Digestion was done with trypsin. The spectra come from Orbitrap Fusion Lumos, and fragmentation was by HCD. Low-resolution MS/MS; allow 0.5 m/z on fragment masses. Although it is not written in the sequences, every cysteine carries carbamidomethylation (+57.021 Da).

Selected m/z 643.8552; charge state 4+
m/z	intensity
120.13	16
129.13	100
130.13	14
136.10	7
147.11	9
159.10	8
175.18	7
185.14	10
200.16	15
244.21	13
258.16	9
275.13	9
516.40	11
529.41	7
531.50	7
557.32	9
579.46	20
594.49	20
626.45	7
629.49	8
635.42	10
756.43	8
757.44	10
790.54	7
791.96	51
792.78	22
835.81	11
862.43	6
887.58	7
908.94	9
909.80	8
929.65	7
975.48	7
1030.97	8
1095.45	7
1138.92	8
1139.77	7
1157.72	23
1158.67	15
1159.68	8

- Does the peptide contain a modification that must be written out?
  None.

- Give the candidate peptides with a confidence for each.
  AKPSENEFSALLKPTSDKIAAVQK
Estimated probability: 0.99
Other candidates: none close

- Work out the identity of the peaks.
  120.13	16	Imm-F
129.13	100	y1-H2O
130.13	14	?
136.10	7	?
147.11	9	y1
159.10	8	?
175.18	7	?
185.14	10	?
200.16	15	b2
244.21	13	?
258.16	9	y2-NH3
275.13	9	y2
516.40	11	y5
529.41	7	?
531.50	7	?
557.32	9	y16+++
579.46	20	y11++
594.49	20	?
626.45	7	?
629.49	8	y6
635.42	10	b12-H2O++
756.43	8	?
757.44	10	y7
790.54	7	?
791.96	51	y15++ or y22+++
792.78	22	?
835.81	11	y16++
862.43	6	?
887.58	7	?
908.94	9	y17++ or b17++
909.80	8	?
929.65	7	?
975.48	7	?
1030.97	8	y19++
1095.45	7	y20++
1138.92	8	y21++
1139.77	7	?
1157.72	23	y11
1158.67	15	y11 M+1
1159.68	8	?

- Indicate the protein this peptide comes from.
  CAP N-terminal domain-containing protein (A0A913WY12), residues 53 to 76.

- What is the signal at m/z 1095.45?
  The peak at m/z 1095.45 comes from y20++, that is, the last 20 residues (ENEFSALLKPTSDKIAAVQK), charge 2+.